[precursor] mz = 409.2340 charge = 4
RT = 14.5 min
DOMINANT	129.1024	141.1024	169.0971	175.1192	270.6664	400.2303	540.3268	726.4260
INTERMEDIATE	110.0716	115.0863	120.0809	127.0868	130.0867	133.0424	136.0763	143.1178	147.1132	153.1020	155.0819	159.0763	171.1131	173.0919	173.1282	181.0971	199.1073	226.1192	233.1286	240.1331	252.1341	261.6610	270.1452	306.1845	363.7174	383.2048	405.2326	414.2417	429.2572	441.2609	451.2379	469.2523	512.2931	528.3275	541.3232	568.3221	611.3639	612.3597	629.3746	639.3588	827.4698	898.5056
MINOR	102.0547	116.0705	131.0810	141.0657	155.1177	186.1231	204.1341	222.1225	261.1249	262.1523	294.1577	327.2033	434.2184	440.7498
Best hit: GPRGTVAPATPTKPQR
Match confidence: 99%
Elemental formula: C70H120N24O21
Calculated monoisotopic mass: 1632.9060 Da
Precursor mass error: +0.6 ppm
Explained intensity: 48%
Precursor neutral mass: 1632.907 Da
Residues whose order the peaks leave open: G1-P2, R3-T5, P14-Q15
Peaks accounted for:
ion	m/z
y6	726.4260
y3	400.2303
y1	175.1192
a6	540.3268
y6(2+)	363.7174
y5-H2O	611.3639
b6	568.3221
y5	629.3746
y4	528.3275
b7	639.3588
b5	469.2523
a2	127.0868
y3-NH3	383.2048
b2	155.0819
internal-PAT	270.1452
a5	441.2609
internal-APA	240.1331
b5-H2O	451.2379
y8	898.5056
y5-H2O(2+)	306.1845
y7(2+)	414.2417
y7	827.4698
internal-PAT-H2O	252.1341
y7-H2O(2+)	405.2326
internal-PTK	327.2033
b3-NH3	294.1577
y8-H2O(2+)	440.7498

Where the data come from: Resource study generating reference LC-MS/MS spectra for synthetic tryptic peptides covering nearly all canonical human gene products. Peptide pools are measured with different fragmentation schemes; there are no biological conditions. Sample conditions: run type: standard. Fragmentation technique: HCD. Source: synthetic peptides.